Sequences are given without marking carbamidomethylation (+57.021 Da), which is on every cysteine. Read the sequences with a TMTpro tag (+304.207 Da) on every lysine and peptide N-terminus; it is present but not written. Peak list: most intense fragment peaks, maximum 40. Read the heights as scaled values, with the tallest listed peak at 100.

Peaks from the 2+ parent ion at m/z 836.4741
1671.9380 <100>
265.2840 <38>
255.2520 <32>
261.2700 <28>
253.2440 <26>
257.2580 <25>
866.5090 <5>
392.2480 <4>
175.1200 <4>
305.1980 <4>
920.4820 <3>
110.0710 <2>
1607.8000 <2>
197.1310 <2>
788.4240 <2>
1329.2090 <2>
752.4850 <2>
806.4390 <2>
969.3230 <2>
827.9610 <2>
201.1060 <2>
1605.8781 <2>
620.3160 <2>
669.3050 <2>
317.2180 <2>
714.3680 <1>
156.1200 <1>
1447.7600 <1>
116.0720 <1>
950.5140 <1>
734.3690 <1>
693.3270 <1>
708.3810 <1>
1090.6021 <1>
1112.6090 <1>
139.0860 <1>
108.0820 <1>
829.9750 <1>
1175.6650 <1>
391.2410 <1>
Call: SPMSVNAVMK
Confidence in the match: medium, 80%
Alternative assignments: anything else - very low, 20%
Observed mass: 1670.934 Da
Peak labels: 1671.9380 = parent, 866.5090 = y5, 392.2480 = b1, 920.4820 = b6, 788.4240 = b5-H2O, 806.4390 = b5, 827.9610 = parent-NH3^2+

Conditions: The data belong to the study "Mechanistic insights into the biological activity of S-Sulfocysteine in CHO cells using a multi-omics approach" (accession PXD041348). Sample origin: Cricetulus griseus. Experimental condition: run type: fraction series; strain: CHO-K1 GS; material: cells; extract: tryptic peptides, high pH reversed-phase fraction; fraction: fraction 4. Proteins were subjected to digestion with trypsin. Acquisition was done on timsTOF Pro.